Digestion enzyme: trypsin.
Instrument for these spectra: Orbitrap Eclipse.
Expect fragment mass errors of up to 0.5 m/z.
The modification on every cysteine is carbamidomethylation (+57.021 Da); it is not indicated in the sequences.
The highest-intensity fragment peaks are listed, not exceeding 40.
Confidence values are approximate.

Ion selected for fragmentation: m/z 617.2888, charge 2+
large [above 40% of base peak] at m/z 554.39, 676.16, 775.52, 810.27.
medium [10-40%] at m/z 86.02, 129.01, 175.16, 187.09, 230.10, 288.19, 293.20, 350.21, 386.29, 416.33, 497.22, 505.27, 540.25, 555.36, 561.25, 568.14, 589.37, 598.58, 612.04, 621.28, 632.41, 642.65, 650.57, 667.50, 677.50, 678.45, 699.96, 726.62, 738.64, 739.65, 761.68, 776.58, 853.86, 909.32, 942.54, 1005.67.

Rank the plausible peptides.
DNTQVDSGELR (confident)

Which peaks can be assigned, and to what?
y1 +R at 175.16, y2 +L at 288.19, y5 +SGE at 561.25, y6 +D at 676.16, y7 +V at 775.52, b2 +DN at 230.10, b5-H2O at 540.25, imm(L/I) at 86.02, y7 isotope at 776.58

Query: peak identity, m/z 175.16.
m/z 175.16, ion y1, the last residue (R), charge 1+.

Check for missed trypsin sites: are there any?
It has none.

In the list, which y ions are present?
y1, y2, y5, y6 and y7.

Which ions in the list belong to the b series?
b2.